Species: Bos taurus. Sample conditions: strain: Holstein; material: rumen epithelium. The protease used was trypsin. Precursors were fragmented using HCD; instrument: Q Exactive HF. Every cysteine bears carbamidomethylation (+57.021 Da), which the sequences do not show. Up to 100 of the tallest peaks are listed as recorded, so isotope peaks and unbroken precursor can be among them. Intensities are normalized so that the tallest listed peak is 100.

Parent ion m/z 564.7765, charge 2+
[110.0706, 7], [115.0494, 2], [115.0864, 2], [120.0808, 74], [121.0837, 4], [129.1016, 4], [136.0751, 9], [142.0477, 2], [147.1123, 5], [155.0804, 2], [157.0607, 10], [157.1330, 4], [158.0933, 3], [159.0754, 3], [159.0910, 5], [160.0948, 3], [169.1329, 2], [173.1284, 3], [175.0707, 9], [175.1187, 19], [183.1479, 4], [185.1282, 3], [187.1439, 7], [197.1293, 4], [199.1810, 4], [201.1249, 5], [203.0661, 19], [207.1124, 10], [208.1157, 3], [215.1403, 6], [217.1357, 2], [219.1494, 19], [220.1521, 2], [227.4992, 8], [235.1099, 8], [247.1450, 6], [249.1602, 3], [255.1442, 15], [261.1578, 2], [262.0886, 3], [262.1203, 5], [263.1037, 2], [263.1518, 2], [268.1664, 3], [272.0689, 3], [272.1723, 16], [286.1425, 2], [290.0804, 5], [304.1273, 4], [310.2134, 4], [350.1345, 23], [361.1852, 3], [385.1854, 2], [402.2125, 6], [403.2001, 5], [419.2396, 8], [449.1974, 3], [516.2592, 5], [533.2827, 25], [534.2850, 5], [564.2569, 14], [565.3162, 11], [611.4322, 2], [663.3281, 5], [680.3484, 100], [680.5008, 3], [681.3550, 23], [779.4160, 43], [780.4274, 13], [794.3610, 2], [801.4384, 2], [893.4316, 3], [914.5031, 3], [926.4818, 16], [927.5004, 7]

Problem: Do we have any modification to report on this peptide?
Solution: The answer is no.

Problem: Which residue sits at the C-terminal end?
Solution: R = arginine.

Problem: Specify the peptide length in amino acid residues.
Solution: Length: 9 residues.

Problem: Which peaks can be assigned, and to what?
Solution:
175.1187  y1
272.1723  y2
419.2396  y3
533.2827  y4
680.3484  y5
779.4160  y6
926.4818  y7
203.0661  b2
350.1345  b3
449.1974  b4
158.0933  y1-NH3
255.1442  y2-NH3
402.2125  y3-NH3
516.2592  y4-NH3
663.3281  y5-NH3
175.0707  a2
219.1494  int(FV-CO)
247.1450  int(FV)
262.1203  int(FN)
263.1037  int(DF)
361.1852  int(VFN)
120.0808  immonium F
121.0837  immonium F isotope
220.1521  int(FV-CO) isotope
534.2850  y4 isotope
681.3550  y5 isotope

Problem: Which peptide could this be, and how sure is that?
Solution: SDFVFNFPR [99%]

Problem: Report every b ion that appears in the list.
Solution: b2, b3 and b4.

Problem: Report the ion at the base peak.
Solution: At m/z 680.3484 the ion is y5, which denotes the last 5 residues (FNFPR), charge 1+.

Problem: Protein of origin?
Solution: UDP-glucuronosyltransferase (UGT1A1, A7YWD3), residues 258 to 266.

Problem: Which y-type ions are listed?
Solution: y1, y2, y3, y4, y5, y6 and y7.